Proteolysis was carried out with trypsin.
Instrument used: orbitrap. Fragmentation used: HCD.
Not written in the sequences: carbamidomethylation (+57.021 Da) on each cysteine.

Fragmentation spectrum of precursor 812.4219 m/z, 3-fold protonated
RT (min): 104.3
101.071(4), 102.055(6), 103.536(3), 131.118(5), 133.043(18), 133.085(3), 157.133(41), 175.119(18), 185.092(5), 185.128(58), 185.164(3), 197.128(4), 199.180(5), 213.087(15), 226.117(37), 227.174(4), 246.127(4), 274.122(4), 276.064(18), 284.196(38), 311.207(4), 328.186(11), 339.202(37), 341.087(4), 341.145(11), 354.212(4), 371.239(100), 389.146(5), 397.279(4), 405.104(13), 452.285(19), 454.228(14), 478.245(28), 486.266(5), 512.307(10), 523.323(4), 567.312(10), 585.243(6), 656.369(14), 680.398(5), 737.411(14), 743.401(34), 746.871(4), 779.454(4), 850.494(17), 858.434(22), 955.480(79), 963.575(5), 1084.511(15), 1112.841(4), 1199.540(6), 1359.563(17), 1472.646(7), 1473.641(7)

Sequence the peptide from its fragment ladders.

A neutral mass of 2434.244 Da follows from the precursor at m/z 812.4219 with charge 3+.

y series, read from the C-terminus, beginning at water plus a proton (19.018):
y1 175.119: +156.101 = R
y3 371.239: +196.120 = a mass that would fit P + V
y4 486.266: +115.027 = D
y6 656.369: +170.103 = a mass that would fit A + V, or G + L/I
y7 743.401: +87.032 = S
y8 858.434: +115.033 = D
y9 955.480: +97.046 = P
y10 1084.511: +129.031 = E
y11 1199.540: +115.029 = D
y12 1359.563: +160.023 = C(+57.02)
y13 1472.646: +113.083 = L/I
Subtract the last y ion from the whole peptide (MH+): 962.61 = a stretch that the mass alone does not identify

b fragments, read from the N-terminus, starting with one proton (1.007):
b2 185.128: +184.121 = a mass that would fit A + L/I
b3 284.196: +99.068 = V
b4 397.279: +113.083 = L/I
b5 512.307: +115.028 = D
b7 737.411: +225.104 = a mass that would fit P + Q
b8 850.494: +113.083 = L/I
b9 963.575: +113.081 = L/I

The steps fix [gap 184.121]VLD[gap 225.104]LLLCDEPDS[gap 170.103]D[gap 196.120]R, where a mass stands for residues that they leave open. Read L as L or I.

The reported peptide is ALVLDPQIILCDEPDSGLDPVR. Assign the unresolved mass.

AL weighs 184.121, for the gap of 184.121.
PQ weighs 225.111, for the gap of 225.104.
GL weighs 170.106, for the gap of 170.103.
PV weighs 196.121, for the gap of 196.120.
Total: 2434.241 Da calculated, 2434.244 Da from the precursor.

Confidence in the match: near certain, 99%
What each peak is:
- imm. Q, 101.071
- imm. E, 102.055
- imm. C(cam), 133.043
- a2, 157.133
- y1, 175.119
- internal DP-CO, 185.092
- b2, 185.128
- internal PV, 197.128
- internal II-CO, 199.180
- internal DP, 213.087
- internal PQ, 226.117
- internal II, 227.174
- internal LC-CO, 246.127
- internal LC, 274.122
- internal CD, 276.064
- b3, 284.196
- internal VLD, 328.186
- internal PQI, 339.202
- internal DPQ, 341.145
- y3-NH3, 354.212
- y3, 371.239
- internal LCD, 389.146
- b4, 397.279
- internal CDE, 405.104
- internal PQII, 452.285
- internal LDPQ, 454.228
- y9++, 478.245
- y4, 486.266
- b5, 512.307
- y6, 656.369
- b7, 737.411
- y7, 743.401
- b8, 850.494
- y8, 858.434
- y9, 955.480
- b9, 963.575
- y10, 1084.511
- y11, 1199.540
- y12, 1359.563
- y13, 1472.646
- y13 iso1, 1473.641